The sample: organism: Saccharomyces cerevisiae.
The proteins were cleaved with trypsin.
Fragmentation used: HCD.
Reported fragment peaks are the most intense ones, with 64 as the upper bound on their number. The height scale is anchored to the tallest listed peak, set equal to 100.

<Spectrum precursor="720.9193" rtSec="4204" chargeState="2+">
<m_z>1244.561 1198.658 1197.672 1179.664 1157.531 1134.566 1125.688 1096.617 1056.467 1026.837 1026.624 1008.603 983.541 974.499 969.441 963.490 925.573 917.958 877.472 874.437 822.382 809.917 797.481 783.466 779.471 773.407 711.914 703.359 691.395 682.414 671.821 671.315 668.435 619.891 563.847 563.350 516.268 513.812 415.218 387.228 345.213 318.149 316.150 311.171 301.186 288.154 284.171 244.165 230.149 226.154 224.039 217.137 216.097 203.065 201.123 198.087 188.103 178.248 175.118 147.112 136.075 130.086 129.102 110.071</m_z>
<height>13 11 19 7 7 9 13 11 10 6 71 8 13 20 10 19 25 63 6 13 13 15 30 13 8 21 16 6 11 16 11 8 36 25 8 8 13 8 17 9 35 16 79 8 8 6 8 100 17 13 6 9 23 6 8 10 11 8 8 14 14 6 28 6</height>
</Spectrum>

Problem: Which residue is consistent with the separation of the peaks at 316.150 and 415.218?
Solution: The residue matching the gap of 99.068 is valine (V), residue mass 99.068.

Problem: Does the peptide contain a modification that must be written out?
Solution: Nope.

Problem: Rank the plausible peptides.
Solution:
#1 SDLVTKEPLITPK (confidence 99%)

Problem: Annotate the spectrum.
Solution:
* 129.102 = y1-H2O
* 130.086 = y1-NH3
* 147.112 = y1
* 201.123 = VT internal
* 203.065 = b2
* 226.154 = y2-H2O
* 230.149 = TK internal
* 244.165 = y2
* 288.154 = a3
* 316.150 = b3
* 345.213 = y3
* 415.218 = b4
* 513.812 = y9^2
* 516.268 = b5
* 563.350 = y10^2
* 563.847 = y10^2 M+1
* 619.891 = y11^2
* 668.435 = y6
* 711.914 = parent-H2O^2
* 773.407 = b7
* 779.471 = y7-H2O
* 797.481 = y7
* 925.573 = y8
* 983.541 = b9
* 1008.603 = y9-H2O
* 1026.624 = y9
* 1096.617 = b10
* 1125.688 = y10
* 1179.664 = b11-H2O
* 1197.672 = b11

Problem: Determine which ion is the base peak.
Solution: mz=244.165; ion=y2; description=the last 2 residues (PK), charge 1+

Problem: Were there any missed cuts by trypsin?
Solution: The sequence shows 1: after K6.

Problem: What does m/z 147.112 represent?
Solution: Ion y1 is the peak at m/z 147.112: the last residue (K), charge 1+.

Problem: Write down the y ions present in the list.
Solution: y1, y2, y3, y6, y7, y8, y9, y10 and y11.